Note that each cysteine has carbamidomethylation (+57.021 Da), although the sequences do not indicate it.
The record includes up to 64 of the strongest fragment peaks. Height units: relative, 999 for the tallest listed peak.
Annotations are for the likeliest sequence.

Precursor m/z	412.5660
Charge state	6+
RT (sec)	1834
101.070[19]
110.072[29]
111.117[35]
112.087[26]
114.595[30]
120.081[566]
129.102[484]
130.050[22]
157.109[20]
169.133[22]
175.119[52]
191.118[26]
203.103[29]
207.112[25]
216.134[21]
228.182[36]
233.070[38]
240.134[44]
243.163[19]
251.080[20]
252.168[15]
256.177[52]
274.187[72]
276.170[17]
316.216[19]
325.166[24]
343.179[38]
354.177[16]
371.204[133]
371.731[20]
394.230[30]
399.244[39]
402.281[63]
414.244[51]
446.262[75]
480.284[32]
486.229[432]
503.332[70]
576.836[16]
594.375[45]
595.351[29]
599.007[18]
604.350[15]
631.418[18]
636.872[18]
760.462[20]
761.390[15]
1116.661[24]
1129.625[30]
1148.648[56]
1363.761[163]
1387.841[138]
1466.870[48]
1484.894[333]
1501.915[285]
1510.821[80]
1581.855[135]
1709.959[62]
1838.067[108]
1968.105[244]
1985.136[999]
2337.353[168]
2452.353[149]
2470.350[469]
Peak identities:
112.087 immonium R-NH3
120.081 b2-NH3^2+
157.109 y1-H2O
175.119 y1
216.134 int SK
228.182 a2
243.163 y4-H2O^2+
252.168 y4^2+
256.177 b2
274.187 y2
276.170 int FK
316.216 y5^2+
354.177 b3-NH3
371.204 b3
371.731 y6-H2O^2+
402.281 y3
446.262 y7^2+
486.229 b4
503.332 y4
631.418 y5
760.462 y6
761.390 b6
1148.648 y9
1363.761 y11
1510.821 y12
1581.855 y13
1709.959 y14
1838.067 y15
1968.105 y16-NH3
1985.136 y16
2470.350 p
Sequence: RVDDFKKAFSKEKMEKTKVR, 0.99
Calculated monoisotopic mass: 2469.3526 Da
Precursor mass error: -0.1 ppm
Matched intensity: 64%
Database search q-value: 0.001
Taxon: Mus musculus
Order not shown by the fragments: R1-V2, S10-K11, E12-K13

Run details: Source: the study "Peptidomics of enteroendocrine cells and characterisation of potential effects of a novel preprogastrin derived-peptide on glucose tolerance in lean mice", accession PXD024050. Organism(s): Mus musculus. These are peptides measured without any protease digest. The peptides were measured on Q Exactive.